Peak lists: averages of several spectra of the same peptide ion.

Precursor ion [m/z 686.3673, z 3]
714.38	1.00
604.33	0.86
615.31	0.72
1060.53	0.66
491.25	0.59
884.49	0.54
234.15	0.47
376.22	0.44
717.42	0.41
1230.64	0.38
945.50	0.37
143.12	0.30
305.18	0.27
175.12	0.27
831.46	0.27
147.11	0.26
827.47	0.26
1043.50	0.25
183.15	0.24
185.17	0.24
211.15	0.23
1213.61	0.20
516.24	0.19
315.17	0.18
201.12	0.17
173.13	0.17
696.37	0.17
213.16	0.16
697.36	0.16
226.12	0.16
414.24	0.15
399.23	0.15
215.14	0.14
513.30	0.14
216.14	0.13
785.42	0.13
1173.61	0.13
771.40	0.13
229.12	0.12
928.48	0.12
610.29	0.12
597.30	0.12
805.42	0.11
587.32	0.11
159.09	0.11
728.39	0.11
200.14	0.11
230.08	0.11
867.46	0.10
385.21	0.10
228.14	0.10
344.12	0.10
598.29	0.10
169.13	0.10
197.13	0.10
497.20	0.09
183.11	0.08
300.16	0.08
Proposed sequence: NSKADVVLGLDNNLLDAASK (almost certain, 99%)
Formula: C87H149N25O32
Share of listed intensity explained: 79%
Backbone bonds with an ion: 15 of 19
From protein: Thiamine-binding periplasmic protein (thiB, P31550)
Location: 73-92
Organism: Escherichia coli
Residues whose order the peaks leave open: N1-D5
Annotation:
147.11: y1
185.17: int VL-CO
200.14: int KA
201.12: int LD-CO
213.16: int VL
216.14: y2-H2O
228.14: int NL
229.12: int LD
230.08: int DN
234.15: y2
300.16: int LDA
305.18: y3
315.17: int KAD
344.12: int DNN
376.22: y4
385.21: int ADVV
399.23: int LGLD
414.24: b8^2+
491.25: y5
516.24: b5
587.32: y11^2+
597.30: b6-H2O
598.29: b6-NH3
604.33: y6
615.31: b6
696.37: b7-H2O
697.36: b7-NH3
714.38: b7
717.42: y7
827.47: b8
831.46: y8
867.46: b9-NH3
884.49: b9
945.50: y9
1043.50: y10-NH3
1060.53: y10
1173.61: y11
1213.61: y12-NH3
1230.64: y12

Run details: The sample under study is from Escherichia coli. Dissociation method: HCD.